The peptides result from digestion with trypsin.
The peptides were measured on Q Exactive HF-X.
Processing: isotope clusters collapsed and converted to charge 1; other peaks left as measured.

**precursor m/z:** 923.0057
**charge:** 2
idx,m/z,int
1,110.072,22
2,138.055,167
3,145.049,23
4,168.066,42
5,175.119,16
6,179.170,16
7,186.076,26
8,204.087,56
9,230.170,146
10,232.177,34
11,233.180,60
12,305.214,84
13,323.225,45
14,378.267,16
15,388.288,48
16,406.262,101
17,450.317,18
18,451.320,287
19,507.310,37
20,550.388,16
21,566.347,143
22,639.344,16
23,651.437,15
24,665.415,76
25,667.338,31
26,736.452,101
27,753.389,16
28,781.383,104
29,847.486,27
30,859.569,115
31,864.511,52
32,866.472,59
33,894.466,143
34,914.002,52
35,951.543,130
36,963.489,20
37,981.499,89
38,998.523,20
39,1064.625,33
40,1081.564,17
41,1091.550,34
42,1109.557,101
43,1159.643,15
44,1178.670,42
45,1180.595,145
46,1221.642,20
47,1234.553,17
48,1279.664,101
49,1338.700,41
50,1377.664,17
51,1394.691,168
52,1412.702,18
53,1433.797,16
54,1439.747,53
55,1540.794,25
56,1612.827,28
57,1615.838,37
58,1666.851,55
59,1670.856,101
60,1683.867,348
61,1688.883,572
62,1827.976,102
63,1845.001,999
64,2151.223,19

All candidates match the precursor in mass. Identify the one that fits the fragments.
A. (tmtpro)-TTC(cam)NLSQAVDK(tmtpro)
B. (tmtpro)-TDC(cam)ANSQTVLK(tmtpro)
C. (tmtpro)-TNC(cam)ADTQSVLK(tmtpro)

A. Matched b and y ions by option: 20 for A, 4 for B and 4 for C.

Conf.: secure
Peak annotations:
305.21 intact tag
378.27 a1
406.26 b1
451.32 y1
507.31 b2
566.35 y2
639.34 a3
665.42 y3
667.34 b3
736.45 y4
753.39 a4
781.38 b4
847.49 y5-NH3
864.51 y5
866.47 a5
894.47 b5
914.00 precursor-H2O 2+
951.54 y6
963.49 b6-H2O
981.50 b6
1064.63 y7
1081.56 a7
1091.55 b7-H2O
1109.56 b7
1178.67 y8
1180.60 b8
1279.66 b9
1338.70 y9
1377.66 b10-NH3
1394.69 b10
1439.75 y10
1845.00 precursor